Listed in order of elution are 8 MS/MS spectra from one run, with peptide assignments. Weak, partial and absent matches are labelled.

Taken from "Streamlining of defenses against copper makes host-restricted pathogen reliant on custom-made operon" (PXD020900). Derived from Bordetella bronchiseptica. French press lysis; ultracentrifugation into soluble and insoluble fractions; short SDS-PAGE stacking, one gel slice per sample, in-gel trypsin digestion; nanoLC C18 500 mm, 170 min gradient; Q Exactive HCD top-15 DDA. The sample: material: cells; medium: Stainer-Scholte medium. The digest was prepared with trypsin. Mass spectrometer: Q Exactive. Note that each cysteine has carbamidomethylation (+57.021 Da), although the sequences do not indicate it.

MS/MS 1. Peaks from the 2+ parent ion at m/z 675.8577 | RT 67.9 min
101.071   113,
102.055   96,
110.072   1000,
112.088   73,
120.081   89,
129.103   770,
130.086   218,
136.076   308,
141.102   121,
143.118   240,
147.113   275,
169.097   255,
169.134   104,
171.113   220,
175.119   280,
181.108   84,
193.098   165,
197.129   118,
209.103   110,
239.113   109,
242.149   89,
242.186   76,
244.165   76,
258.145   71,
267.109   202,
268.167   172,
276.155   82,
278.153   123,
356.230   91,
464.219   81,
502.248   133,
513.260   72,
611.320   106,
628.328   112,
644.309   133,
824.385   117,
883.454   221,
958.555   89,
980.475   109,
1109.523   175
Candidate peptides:
  LKEGVAASSFGER	90%
Mods: none
Cleavages seen: 4 of 12
Species: Bordetella bronchiseptica
Peak annotations:
101.071   113 = ?,
102.055   96 = imm. E,
110.072   1000 = ?,
112.088   73 = imm. R-NH3,
120.081   89 = imm. F,
129.103   770 = ?,
130.086   218 = ?,
136.076   308 = ?,
141.102   121 = ?,
143.118   240 = ?,
147.113   275 = ?,
169.097   255 = ?,
169.134   104 = ?,
171.113   220 = ?,
175.119   280 = y1,
181.108   84 = ?,
193.098   165 = ?,
197.129   118 = ?,
209.103   110 = ?,
239.113   109 = ?,
242.149   89 = ?,
242.186   76 = b2,
244.165   76 = ?,
258.145   71 = ?,
267.109   202 = ?,
268.167   172 = ?,
276.155   82 = ?,
278.153   123 = ?,
356.230   91 = ?,
464.219   81 = ?,
502.248   133 = ?,
513.260   72 = ?,
611.320   106 = ?,
628.328   112 = ?,
644.309   133 = ?,
824.385   117 = y8,
883.454   221 = ?,
958.555   89 = ?,
980.475   109 = y10,
1109.523   175 = y11

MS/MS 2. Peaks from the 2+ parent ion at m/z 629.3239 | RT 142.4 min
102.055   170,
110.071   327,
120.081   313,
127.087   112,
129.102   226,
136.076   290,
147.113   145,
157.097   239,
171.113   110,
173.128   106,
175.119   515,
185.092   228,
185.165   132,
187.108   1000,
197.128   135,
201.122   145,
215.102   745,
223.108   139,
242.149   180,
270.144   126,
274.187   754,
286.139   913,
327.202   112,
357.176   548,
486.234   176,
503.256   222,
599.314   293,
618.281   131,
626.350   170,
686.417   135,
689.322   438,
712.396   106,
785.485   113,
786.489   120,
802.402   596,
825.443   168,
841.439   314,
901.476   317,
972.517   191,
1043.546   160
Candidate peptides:
  DVAAVLADNDVR	99%
Mods: none
Cleavages seen: 9 of 11
Species: Bordetella bronchiseptica
Peak annotations:
102.055   170 = ?,
110.071   327 = ?,
120.081   313 = ?,
127.087   112 = ?,
129.102   226 = ?,
136.076   290 = ?,
147.113   145 = ?,
157.097   239 = ?,
171.113   110 = internal VA,
173.128   106 = ?,
175.119   515 = y1,
185.092   228 = ?,
185.165   132 = ?,
187.108   1000 = a2,
197.128   135 = ?,
201.122   145 = ?,
215.102   745 = b2,
223.108   139 = ?,
242.149   180 = internal VAA,
270.144   126 = ?,
274.187   754 = y2,
286.139   913 = b3,
327.202   112 = ?,
357.176   548 = b4,
486.234   176 = y4-NH3,
503.256   222 = y4,
599.314   293 = ?,
618.281   131 = y5,
626.350   170 = ?,
686.417   135 = ?,
689.322   438 = y6,
712.396   106 = ?,
785.485   113 = ?,
786.489   120 = ?,
802.402   596 = y7,
825.443   168 = ?,
841.439   314 = ?,
901.476   317 = y8,
972.517   191 = y9,
1043.546   160 = y10

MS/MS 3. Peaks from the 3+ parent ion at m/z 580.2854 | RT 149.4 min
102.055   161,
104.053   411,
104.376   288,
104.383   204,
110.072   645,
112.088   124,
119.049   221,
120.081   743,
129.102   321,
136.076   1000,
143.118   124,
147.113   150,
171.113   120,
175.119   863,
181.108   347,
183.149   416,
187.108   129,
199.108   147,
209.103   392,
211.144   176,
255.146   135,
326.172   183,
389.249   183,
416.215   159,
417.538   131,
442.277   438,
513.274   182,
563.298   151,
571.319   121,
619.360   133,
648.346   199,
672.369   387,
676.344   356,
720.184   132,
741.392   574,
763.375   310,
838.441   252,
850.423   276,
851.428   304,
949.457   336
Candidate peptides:
  GDMLANGELPPEAATPR	60%
Peak annotations:
102.055   161 = imm. E,
104.053   411 = imm. M,
104.376   288 = ?,
104.383   204 = ?,
110.072   645 = ?,
112.088   124 = imm. R-NH3,
119.049   221 = ?,
120.081   743 = ?,
129.102   321 = ?,
136.076   1000 = ?,
143.118   124 = ?,
147.113   150 = ?,
171.113   120 = ?,
175.119   863 = y1,
181.108   347 = ?,
183.149   416 = ?,
187.108   129 = ?,
199.108   147 = ?,
209.103   392 = ?,
211.144   176 = ?,
255.146   135 = y2-NH3,
326.172   183 = ?,
389.249   183 = ?,
416.215   159 = ?,
417.538   131 = ?,
442.277   438 = ?,
513.274   182 = ?,
563.298   151 = ?,
571.319   121 = ?,
619.360   133 = ?,
648.346   199 = ?,
672.369   387 = ?,
676.344   356 = ?,
720.184   132 = ?,
741.392   574 = y7,
763.375   310 = ?,
838.441   252 = y8,
850.423   276 = ?,
851.428   304 = ?,
949.457   336 = ?

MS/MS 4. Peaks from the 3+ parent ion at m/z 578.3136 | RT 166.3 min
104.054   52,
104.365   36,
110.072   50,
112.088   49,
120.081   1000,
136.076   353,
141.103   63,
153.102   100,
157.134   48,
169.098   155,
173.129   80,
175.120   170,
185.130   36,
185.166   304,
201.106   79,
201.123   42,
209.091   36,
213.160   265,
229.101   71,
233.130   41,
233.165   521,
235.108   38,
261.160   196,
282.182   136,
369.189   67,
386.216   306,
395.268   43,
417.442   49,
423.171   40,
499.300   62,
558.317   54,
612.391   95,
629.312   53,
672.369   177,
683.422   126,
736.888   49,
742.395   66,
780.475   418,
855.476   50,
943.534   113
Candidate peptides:
  FLEPMTAAILSNNRR	90%
Mods: none
Cleavages seen: 5 of 14
Species: Bordetella bronchiseptica
Peak annotations:
104.054   52 = imm. M,
104.365   36 = ?,
110.072   50 = ?,
112.088   49 = imm. R-NH3,
120.081   1000 = imm. F,
136.076   353 = ?,
141.103   63 = ?,
153.102   100 = ?,
157.134   48 = internal AI-CO,
169.098   155 = ?,
173.129   80 = internal LS-CO,
175.120   170 = y1,
185.130   36 = internal AI,
185.166   304 = ?,
201.106   79 = internal PM-CO,
201.123   42 = internal LS,
209.091   36 = ?,
213.160   265 = ?,
229.101   71 = internal PM,
233.130   41 = ?,
233.165   521 = a2,
235.108   38 = ?,
261.160   196 = b2,
282.182   136 = ?,
369.189   67 = ?,
386.216   306 = ?,
395.268   43 = ?,
417.442   49 = ?,
423.171   40 = ?,
499.300   62 = ?,
558.317   54 = y10(2+),
612.391   95 = ?,
629.312   53 = y5-NH3,
672.369   177 = y12(2+),
683.422   126 = ?,
736.888   49 = y13(2+),
742.395   66 = y6-NH3,
780.475   418 = ?,
855.476   50 = y7-NH3,
943.534   113 = y8
Another precursor seems to contribute: IVYPALIPGGR/2 at m/z 578.35, with b2 213.160 | y4 386.216 | y5 499.300 | y7 683.422 | y8 780.475

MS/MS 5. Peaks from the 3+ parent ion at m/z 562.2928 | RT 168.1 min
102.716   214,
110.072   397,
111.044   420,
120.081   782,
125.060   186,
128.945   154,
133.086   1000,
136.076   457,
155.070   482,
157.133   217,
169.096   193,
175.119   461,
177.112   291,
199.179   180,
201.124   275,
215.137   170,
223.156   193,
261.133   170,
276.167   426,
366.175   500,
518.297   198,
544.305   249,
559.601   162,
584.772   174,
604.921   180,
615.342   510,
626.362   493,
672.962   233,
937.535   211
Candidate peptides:
  DLHITFNAGTPIETR	90%
Mods: none
Cleavages seen: 5 of 14
Species: Bordetella bronchiseptica
Peak annotations:
102.716   214 = ?,
110.072   397 = imm. H,
111.044   420 = ?,
120.081   782 = imm. F,
125.060   186 = ?,
128.945   154 = ?,
133.086   1000 = ?,
136.076   457 = ?,
155.070   482 = ?,
157.133   217 = ?,
169.096   193 = ?,
175.119   461 = y1,
177.112   291 = ?,
199.179   180 = ?,
201.124   275 = a2,
215.137   170 = ?,
223.156   193 = ?,
261.133   170 = ?,
276.167   426 = y2,
366.175   500 = b3,
518.297   198 = y4,
544.305   249 = ?,
559.601   162 = ?,
584.772   174 = ?,
604.921   180 = ?,
615.342   510 = y5,
626.362   493 = ?,
672.962   233 = ?,
937.535   211 = ?

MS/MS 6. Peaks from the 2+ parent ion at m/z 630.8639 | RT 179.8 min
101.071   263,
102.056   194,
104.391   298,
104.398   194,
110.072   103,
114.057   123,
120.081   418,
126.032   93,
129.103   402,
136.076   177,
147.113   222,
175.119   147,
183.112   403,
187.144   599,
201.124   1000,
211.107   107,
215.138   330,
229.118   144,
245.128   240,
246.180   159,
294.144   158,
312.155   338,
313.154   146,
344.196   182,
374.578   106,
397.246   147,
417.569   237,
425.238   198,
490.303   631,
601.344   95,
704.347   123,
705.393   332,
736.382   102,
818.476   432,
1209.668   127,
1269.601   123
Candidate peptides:
  EVTLLSQPFVK	99%
Mods: none
Cleavages seen: 6 of 10
Species: Bordetella bronchiseptica
Peak annotations:
101.071   263 = imm. Q,
102.056   194 = a1,
104.391   298 = ?,
104.398   194 = ?,
110.072   103 = ?,
114.057   123 = ?,
120.081   418 = imm. F,
126.032   93 = ?,
129.103   402 = y1-H2O,
136.076   177 = ?,
147.113   222 = y1,
175.119   147 = ?,
183.112   403 = ?,
187.144   599 = internal TL-CO,
201.124   1000 = a2,
211.107   107 = b2-H2O,
215.138   330 = internal TL,
229.118   144 = b2,
245.128   240 = internal PF,
246.180   159 = y2,
294.144   158 = ?,
312.155   338 = b3-H2O,
313.154   146 = ?,
344.196   182 = y6-H2O(2+),
374.578   106 = ?,
397.246   147 = ?,
417.569   237 = ?,
425.238   198 = b4-H2O,
490.303   631 = y4,
601.344   95 = ?,
704.347   123 = ?,
705.393   332 = y6,
736.382   102 = ?,
818.476   432 = y7,
1209.668   127 = ?,
1269.601   123 = ?

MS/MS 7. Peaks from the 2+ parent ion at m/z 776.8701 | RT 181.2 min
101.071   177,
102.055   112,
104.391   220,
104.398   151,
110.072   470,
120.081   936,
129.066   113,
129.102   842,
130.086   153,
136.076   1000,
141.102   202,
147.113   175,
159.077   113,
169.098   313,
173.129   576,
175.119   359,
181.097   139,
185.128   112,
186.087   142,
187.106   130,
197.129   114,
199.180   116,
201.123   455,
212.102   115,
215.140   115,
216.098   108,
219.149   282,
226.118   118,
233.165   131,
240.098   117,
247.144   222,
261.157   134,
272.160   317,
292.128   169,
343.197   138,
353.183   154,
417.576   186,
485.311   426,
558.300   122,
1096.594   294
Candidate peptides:
  TVFVENTEWWNK	90%
Mods: none
Cleavages seen: 3 of 11
Species: Bordetella bronchiseptica
Peak annotations:
101.071   177 = ?,
102.055   112 = imm. E,
104.391   220 = ?,
104.398   151 = ?,
110.072   470 = ?,
120.081   936 = imm. F,
129.066   113 = ?,
129.102   842 = y1-H2O,
130.086   153 = y1-NH3,
136.076   1000 = ?,
141.102   202 = ?,
147.113   175 = y1,
159.077   113 = ?,
169.098   313 = ?,
173.129   576 = a2,
175.119   359 = ?,
181.097   139 = ?,
185.128   112 = ?,
186.087   142 = ?,
187.106   130 = ?,
197.129   114 = ?,
199.180   116 = ?,
201.123   455 = b2,
212.102   115 = ?,
215.140   115 = ?,
216.098   108 = ?,
219.149   282 = ?,
226.118   118 = ?,
233.165   131 = ?,
240.098   117 = ?,
247.144   222 = ?,
261.157   134 = y2,
272.160   317 = ?,
292.128   169 = ?,
343.197   138 = ?,
353.183   154 = ?,
417.576   186 = ?,
485.311   426 = ?,
558.300   122 = b5-H2O,
1096.594   294 = ?

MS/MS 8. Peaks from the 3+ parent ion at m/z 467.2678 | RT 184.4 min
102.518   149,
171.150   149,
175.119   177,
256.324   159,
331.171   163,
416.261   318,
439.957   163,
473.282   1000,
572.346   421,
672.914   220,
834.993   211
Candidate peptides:
  LSVDTAAAVVGGIAR	90%
Mods: none
Cleavages seen: 4 of 14
Species: Bordetella bronchiseptica
Peak annotations:
102.518   149 = ?,
171.150   149 = ?,
175.119   177 = y1,
256.324   159 = ?,
331.171   163 = ?,
416.261   318 = y4,
439.957   163 = ?,
473.282   1000 = y5,
572.346   421 = y6,
672.914   220 = ?,
834.993   211 = ?